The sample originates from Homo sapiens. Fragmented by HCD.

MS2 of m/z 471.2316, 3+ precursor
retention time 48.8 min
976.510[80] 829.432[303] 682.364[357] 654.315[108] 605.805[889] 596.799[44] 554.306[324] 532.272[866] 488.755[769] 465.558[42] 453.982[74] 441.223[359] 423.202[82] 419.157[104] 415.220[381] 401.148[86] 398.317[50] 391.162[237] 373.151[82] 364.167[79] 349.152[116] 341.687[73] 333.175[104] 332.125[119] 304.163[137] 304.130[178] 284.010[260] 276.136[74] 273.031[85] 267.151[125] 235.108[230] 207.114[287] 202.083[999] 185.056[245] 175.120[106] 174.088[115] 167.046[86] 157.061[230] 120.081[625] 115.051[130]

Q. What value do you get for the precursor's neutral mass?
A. The neutral mass is 1410.673 Da, from (m/z − 1.00728) × 3.

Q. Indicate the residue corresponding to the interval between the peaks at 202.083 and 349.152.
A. The difference is 147.069, which corresponds to phenylalanine (F), residue mass 147.068.

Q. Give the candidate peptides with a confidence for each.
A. SNFSFFQIHER, probability 0.99

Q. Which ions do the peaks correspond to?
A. F immonium (120.081); a2 (174.088); y1 (175.120); b2-NH3 (185.056); b2 (202.083); int FS-CO (207.114); int FS (235.108); int FQ (276.136); y2 (304.163); b3-NH3 (332.125); y5-NH3++ (333.175); y5++ (341.687); b3 (349.152); y6++ (415.220); b4-NH3 (419.157); int FFQ (423.202); y3 (441.223); p-NH3+++ (465.558); y7++ (488.755); y8++ (532.272); y4 (554.306); y9-H2O++ (596.799); y9++ (605.805); y10-NH3++ (654.315); y5 (682.364); y6 (829.432); y7 (976.510)

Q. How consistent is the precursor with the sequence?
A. Error +3.5 ppm vs. calculated m/z 471.2300.